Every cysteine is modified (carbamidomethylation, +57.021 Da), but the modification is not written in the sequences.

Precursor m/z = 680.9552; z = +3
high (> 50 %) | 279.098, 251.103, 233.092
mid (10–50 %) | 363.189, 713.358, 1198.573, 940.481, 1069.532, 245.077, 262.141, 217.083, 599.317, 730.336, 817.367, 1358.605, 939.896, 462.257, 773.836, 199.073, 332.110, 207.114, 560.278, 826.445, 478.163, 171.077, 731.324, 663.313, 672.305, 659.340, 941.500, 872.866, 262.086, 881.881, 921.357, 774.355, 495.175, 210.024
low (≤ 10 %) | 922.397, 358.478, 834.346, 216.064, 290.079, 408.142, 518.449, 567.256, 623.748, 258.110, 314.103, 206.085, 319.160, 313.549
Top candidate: YDESSTCEENINHVTDK
Confidence: firm
Mods: only the fixed ones
Formula: C82H125N23O36S
Mass error: +2.9 ppm
Bonds covered: 14 of 16
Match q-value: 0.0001
Precursor neutral mass: 2039.844 Da
Order not fixed by the main ion series: Y1-D2, D16-K17
Labelled peaks:
  262.141 y2
  363.189 y3
  462.257 y4
  599.317 y5
  713.358 y6
  826.445 y7
  940.481 y8
  1069.532 y9
  1198.573 y10
  1358.605 y11
  730.336 y12^2
  817.367 y14^2
  881.881 y15^2
  279.098 b2
  408.142 b3
  495.175 b4
  251.103 a2
  199.073 int ES-18
  217.083 int ES
  245.077 int DE
  262.086 int TC
  290.079 int CE
  332.110 int DES
  478.163 int STCE

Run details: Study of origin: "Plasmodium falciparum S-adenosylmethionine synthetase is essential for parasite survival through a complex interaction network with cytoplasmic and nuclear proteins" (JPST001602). The sample: organism: Plasmodium falciparum; strain: NF54; extract: streptavidin pull-down of biotinylated proteins; method: nanoLC-MS/MS Orbitrap Exploris 480 DDA positive mode. Proteins were cut into peptides with trypsin. MS2 fragmentation method: HCD.